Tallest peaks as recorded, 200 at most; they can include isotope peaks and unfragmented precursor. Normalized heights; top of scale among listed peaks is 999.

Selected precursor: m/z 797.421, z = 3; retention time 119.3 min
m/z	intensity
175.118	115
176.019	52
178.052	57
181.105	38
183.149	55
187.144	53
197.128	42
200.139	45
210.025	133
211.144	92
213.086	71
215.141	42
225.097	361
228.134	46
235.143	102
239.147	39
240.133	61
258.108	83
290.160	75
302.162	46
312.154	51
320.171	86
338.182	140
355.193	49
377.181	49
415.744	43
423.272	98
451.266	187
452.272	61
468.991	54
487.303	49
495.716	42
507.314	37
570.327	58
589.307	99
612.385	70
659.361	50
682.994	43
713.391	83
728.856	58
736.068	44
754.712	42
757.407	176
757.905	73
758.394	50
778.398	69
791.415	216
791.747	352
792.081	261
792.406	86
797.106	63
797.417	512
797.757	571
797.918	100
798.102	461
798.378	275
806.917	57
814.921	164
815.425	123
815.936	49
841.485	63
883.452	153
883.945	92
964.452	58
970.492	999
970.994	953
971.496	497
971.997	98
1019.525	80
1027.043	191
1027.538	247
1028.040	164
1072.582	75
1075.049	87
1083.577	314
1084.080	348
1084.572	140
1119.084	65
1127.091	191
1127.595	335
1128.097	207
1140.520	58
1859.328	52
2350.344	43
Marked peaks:
* 175.118 = y1 +R
* 757.407 = y13(2+)
* 814.921 = y14(2+) +D
* 970.492 = y17(2+) +PVD
* 1027.043 = y18(2+) +L
* 1083.577 = y19(2+) +L
* 1127.091 = y20(2+) +S
* 225.097 = b2 +HS
* 338.182 = b3 +L
* 451.266 = b4 +L
* 320.171 = b3-H2O
* 423.272 = a4
* 791.415 = precursor-H2O(3+)
* 791.747 = precursor-NH3(3+)
* 797.417 = precursor(3+)
* 183.149 = int. LP-CO
* 197.128 = int. PV
* 200.139 = int. IN-CO
* 211.144 = int. LP
* 228.134 = int. IN
* 258.108 = int. EQ
* 312.154 = int. PVD
* 452.272 = b4 13C
* 757.905 = y13(2+) 13C
* 792.081 = precursor-NH3(3+) 13C
* 797.757 = precursor(3+) 13C
* 815.425 = y14(2+) 13C
* 970.994 = y17(2+) 13C
* 971.496 = y17(2+) 13C2
* 971.997 = y17(2+) 13C3
* 1027.538 = y18(2+) 13C
* 1028.040 = y18(2+) 13C2
* 1084.080 = y19(2+) 13C
* 1084.572 = y19(2+) 13C2
* 1127.595 = y20(2+) 13C
* 1128.097 = y20(2+) 13C2
Peptide: HSLLPVDDAINGLSEEQRQLR
Confidence in the match: strong
PTMs: none
Formula: C101H168N32O35
Monoisotopic mass: 2389.2350 Da
Share of listed intensity explained: 70%
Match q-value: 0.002
Source protein: Isovaleryl-CoA dehydrogenase, mitochondrial (IVD, P26440)
Protein positions: 33-53
Observed mass: 2389.241 Da
Cleavage: one end was not made by the enzyme

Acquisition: Species listed for the study: Homo sapiens and Mus musculus. The peptides come from proteins digested with trypsin. Spectra were acquired on Q Exactive.